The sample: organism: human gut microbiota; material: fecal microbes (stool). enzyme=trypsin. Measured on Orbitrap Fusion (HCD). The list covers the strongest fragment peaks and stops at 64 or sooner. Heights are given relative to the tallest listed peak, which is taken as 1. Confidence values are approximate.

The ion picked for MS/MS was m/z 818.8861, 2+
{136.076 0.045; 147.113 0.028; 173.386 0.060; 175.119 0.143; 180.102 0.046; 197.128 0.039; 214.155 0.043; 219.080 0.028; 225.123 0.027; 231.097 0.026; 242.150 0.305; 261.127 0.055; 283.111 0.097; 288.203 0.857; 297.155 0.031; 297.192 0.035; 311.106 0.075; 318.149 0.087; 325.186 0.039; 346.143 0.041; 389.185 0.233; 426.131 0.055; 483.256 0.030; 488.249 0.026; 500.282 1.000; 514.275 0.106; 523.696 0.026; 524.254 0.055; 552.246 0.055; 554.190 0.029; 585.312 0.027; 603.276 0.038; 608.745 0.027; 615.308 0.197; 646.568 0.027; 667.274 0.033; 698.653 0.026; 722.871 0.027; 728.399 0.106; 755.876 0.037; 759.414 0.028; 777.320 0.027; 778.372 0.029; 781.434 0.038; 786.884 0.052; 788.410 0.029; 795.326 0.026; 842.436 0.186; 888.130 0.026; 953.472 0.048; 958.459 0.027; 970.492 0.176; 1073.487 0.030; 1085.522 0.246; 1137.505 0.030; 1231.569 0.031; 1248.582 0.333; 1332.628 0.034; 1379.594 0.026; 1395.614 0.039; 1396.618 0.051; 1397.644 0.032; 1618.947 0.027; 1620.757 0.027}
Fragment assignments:
immonium Y 136.076
y1+ 175.119
a3+ 214.155
b3+ 242.150
internal IM[+15.9949] 261.127
internal M[+15.9949]Y-CO 283.111
y2+ 288.203
internal M[+15.9949]Y 311.106
internal GIM[+15.9949] 318.149
b4-CH4SO+ 325.186
b4+ 389.185
internal M[+15.9949]YD 426.131
y4-NH3+ 483.256
b5-CH4SO+ 488.249
y4+ 500.282
a5+ 524.254
b5+ 552.246
b6-CH4SO+ 603.276
b6+ 667.274
p-CH4SO++ 786.884
y8-NH3+ 953.472
y8+ 970.492
b10-CH4SO+ 1073.487
y9+ 1085.522
y10+ 1248.582
y11+ 1395.614
y11+ 13C 1396.618
ID: AGIM[+15.9949]YDENLNPDIR
Match confidence: 0.99
Modified residues: oxidation on M4 | Elemental formula: C69H109N19O25S | Calculated monoisotopic mass: 1635.7563 Da | Matched intensity: 72% | Bond coverage: 7 of 13 | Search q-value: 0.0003 | Neutral mass: 1635.758 Da